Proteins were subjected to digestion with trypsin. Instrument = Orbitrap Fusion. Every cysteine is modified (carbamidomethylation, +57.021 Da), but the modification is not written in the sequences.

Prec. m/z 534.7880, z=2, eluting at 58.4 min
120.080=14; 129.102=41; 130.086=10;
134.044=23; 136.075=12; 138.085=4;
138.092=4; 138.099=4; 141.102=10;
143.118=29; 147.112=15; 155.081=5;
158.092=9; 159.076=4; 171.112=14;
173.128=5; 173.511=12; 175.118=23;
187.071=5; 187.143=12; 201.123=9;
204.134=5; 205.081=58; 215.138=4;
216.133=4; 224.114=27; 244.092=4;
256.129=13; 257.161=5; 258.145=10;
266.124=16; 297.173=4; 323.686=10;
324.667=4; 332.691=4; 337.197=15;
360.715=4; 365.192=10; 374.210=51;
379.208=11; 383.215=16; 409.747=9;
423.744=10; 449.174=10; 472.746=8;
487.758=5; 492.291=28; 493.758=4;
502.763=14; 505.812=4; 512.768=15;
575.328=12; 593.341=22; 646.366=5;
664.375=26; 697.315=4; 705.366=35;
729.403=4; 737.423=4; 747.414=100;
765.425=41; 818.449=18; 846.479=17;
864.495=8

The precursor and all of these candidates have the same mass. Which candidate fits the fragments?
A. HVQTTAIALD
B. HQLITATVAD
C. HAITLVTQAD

Best fit: B
Matches among the b and y ions: 2 for A, 12 for B and 3 for C.

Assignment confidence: very high, 99%
Peak annotations:
ion	m/z
y1	134.044
int. VA-28	143.118
int. VA	171.112
int. TV-28	173.128
y2-18	187.071
int. IT-28	187.143
int. TV	201.123
y2	205.081
int. IT	215.138
b2	266.124
b5^2	297.173
b6-18^2	323.686
b6^2	332.691
b7-18^2	374.210
b3	379.208
b7^2	383.215
b8-18^2	423.744
b4	492.291
b5-18	575.328
b5	593.341
b6-18	646.366
b6	664.375
b7-18	747.414
b7	765.425
b8-18	846.479
b8	864.495